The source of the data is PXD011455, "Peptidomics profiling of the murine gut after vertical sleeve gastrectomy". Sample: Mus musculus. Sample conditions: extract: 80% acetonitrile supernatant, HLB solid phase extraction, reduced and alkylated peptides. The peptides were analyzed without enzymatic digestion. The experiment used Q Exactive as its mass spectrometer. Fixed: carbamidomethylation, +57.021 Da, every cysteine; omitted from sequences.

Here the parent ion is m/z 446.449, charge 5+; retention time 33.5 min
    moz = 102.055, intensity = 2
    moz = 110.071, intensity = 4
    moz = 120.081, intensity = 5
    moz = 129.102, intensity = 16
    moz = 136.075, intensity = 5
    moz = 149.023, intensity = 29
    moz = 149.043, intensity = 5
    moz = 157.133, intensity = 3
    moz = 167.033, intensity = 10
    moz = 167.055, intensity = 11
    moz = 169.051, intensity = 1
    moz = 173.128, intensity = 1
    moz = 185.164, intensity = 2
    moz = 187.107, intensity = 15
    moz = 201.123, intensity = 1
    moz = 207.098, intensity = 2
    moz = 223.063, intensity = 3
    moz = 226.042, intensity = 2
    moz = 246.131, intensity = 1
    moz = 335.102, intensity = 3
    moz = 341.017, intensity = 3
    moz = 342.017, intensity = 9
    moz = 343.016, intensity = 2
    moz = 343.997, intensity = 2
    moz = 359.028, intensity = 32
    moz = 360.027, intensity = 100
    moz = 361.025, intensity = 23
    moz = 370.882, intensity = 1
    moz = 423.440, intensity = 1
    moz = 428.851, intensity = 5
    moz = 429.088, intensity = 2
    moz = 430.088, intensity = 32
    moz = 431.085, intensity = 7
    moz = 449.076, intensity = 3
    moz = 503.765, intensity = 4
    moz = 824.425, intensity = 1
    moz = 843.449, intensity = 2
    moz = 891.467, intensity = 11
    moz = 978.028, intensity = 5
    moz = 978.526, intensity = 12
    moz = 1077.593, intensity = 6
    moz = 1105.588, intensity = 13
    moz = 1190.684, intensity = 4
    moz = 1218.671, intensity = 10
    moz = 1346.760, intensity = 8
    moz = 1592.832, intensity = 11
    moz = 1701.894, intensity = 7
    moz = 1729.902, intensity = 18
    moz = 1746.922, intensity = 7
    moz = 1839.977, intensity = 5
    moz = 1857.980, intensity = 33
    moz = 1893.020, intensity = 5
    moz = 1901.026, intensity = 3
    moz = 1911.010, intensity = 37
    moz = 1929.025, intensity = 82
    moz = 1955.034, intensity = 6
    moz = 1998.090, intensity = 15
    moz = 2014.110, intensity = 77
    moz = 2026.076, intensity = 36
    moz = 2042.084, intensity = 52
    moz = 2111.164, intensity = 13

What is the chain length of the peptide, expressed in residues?
Number of residues: 19.

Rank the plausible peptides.
* VLSRRACYVIKMDHKAIPA: near certain

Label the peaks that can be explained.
{"1929.025": "b16", "2014.110": "a17", "2042.084": "b17", "1911.010": "b16-18", "1857.980": "b15", "1729.902": "b14", "187.107": "y2", "1105.588": "b9", "1592.832": "b13", "1218.671": "b10", "1346.760": "b11", "1701.894": "a14", "1077.593": "a9", "136.075": "imm Y", "1839.977": "b15-18", "110.071": "imm H", "1190.684": "a10", "503.765": "b8(2+)", "1901.026": "a16", "843.449": "b7", "185.164": "a2"}

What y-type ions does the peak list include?
y2.

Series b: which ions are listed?
b7, b8, b9, b10, b11, b13, b14, b15, b16 and b17.

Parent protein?
Gastrokine-2 (Gkn2, Q9CQS6), residues 75 to 93.